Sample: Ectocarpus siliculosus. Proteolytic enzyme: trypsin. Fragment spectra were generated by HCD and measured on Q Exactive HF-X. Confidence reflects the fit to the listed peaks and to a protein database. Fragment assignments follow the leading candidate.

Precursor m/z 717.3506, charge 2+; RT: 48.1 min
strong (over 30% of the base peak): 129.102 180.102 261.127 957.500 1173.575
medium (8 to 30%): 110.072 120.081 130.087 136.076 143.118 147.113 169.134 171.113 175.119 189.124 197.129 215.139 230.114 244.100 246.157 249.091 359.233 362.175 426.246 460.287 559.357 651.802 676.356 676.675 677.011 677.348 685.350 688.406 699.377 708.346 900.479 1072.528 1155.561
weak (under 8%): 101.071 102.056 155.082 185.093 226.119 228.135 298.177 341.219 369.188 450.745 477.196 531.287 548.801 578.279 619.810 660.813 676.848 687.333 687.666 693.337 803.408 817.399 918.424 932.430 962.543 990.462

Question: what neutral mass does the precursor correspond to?
The expression (m/z − 1.00728) × 2 evaluates to 1432.687 Da.

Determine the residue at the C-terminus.
Arginine, i.e. R.

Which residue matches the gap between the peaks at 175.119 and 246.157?
That is a gap of 71.038, so it matches alanine (A) (residue mass 71.037).

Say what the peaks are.
y1 = 175.119, y2 = 246.157, y4 = 460.287, y5 = 559.357, y6 = 688.406, y8 = 900.479, y8++ = 450.745, y9 = 957.500, y10 = 1072.528, y11 = 1173.575, y12++ = 660.813, b2 = 261.127, b3 = 362.175, y11-H2O = 1155.561, y12-H2O++ = 651.802, b2-CH4SO = 197.129, b3-CH4SO = 298.177, parent-CH4SO++ = 685.350, parent-H2O++ = 708.346, internal-GP = 155.082, internal-TL = 215.139, internal-M(+15.99)T = 249.091, E immonium = 102.056

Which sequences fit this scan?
{"LM(+15.99)TDGPDEVTLAR": "firm, 99%"}

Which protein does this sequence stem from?
EF-hand domain-containing protein (Esi_0000_0293, D8LB75), residues 1286 to 1298.

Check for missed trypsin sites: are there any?
No.

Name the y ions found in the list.
y1, y2, y4, y5, y6, y8, y9, y10, y11 and y12.

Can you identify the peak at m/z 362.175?
The peak at m/z 362.175 is assigned to b3, which represents the first 3 residues (LMT), charge 1+.